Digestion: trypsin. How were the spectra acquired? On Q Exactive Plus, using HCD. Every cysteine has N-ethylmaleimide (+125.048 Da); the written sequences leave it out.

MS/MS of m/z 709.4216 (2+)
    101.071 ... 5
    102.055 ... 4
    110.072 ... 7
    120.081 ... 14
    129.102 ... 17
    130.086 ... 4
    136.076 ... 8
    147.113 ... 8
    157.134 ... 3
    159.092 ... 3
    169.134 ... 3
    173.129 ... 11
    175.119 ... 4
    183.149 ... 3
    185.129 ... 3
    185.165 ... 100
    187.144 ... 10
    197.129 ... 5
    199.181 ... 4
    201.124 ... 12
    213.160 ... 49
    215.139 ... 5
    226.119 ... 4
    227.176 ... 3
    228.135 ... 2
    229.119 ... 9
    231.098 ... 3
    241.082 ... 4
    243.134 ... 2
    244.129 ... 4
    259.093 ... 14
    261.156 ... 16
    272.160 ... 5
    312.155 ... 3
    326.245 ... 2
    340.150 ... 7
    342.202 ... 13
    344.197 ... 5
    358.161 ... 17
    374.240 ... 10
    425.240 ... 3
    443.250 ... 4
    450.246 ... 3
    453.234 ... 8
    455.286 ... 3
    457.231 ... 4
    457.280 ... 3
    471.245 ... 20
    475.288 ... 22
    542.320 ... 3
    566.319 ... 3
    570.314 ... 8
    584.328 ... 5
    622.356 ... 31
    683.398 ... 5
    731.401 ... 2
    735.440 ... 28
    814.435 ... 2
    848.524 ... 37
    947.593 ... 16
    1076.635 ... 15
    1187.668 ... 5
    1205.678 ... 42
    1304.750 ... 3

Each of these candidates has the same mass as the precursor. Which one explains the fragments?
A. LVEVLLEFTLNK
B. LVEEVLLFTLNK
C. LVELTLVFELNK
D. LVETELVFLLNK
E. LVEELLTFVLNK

The answer is B. In terms of matched b and y ions, the counts are 10 for A, 16 for B, 9 for C, 9 for D and 11 for E.

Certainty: 0.99
Matched peaks: 147.11: y1, 261.16: y2, 374.24: y3, 475.29: y4, 622.36: y5, 735.44: y6, 848.52: y7, 947.59: y8, 1076.64: y9, 1205.68: y10, 1304.75: y11, 213.16: b2, 342.20: b3, 471.25: b4, 570.31: b5, 683.40: b6, 129.10: y1-H2O, 130.09: y1-NH3, 244.13: y2-NH3, 457.28: y4-H2O, 1187.67: y10-H2O, 453.23: b4-H2O, 185.17: a2, 443.25: a4, 542.32: a5, 187.14: int. TL-CO, 197.13: int. TL-H2O, 199.18: int. LL-CO, 201.12: int. VE-CO, 215.14: int. TL, 227.18: int. LL, 228.14: int. LN, 229.12: int. VE, 231.10: int. EE-CO, 241.08: int. EE-H2O, 259.09: int. EE, 326.25: int. VLL, 340.15: int. VEE-H2O, 358.16: int. VEE, 455.29: int. EVLL, 457.23: int. VEEV, 102.06: immonium E, 120.08: immonium F